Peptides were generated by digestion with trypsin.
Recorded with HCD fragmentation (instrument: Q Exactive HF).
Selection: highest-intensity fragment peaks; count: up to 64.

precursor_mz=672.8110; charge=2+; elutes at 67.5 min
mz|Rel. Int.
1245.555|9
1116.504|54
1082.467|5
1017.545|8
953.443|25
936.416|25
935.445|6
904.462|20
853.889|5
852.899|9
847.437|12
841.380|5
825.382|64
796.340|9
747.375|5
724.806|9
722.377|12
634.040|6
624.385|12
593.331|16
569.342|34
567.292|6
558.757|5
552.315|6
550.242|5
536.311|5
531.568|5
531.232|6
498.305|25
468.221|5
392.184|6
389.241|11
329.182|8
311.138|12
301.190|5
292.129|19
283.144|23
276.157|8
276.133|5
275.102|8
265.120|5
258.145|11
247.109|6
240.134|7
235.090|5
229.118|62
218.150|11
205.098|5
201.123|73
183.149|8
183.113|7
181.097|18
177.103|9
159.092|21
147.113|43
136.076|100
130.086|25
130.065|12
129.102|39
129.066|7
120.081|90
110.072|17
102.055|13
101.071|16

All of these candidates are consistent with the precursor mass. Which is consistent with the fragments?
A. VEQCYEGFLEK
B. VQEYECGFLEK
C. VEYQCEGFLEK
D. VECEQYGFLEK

Answer: C
In terms of matched b and y ions, the counts are 10 for A, 7 for B, 13 for C and 9 for D.

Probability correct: 99%
What each peak is: y1 147.113 | y2 276.157 | y3 389.241 | y4 536.311 | y5 593.331 | y6 722.377 | y7 825.382 | y8 953.443 | y9 1116.504 | y9²⁺ 558.757 | y10 1245.555 | b2 229.118 | b3 392.184 | y1-H2O 129.102 | y1-NH3 130.086 | y2-H2O 258.145 | y8-H2O 935.445 | y8-NH3 936.416 | y8-H2O²⁺ 468.221 | y9-NH3²⁺ 550.242 | a2 201.123 | GF-CO internal 177.103 | GF internal 205.098 | YQ internal 292.129 | Imm-Q 101.071 | Imm-E 102.055 | Imm-F 120.081 | Imm-Y 136.076
Another precursor seems to contribute: ISGAIGPCVSLNSK/2 at m/z 673.36, with b4 329.182 | y8 847.437 | y9 904.462 | y10 1017.545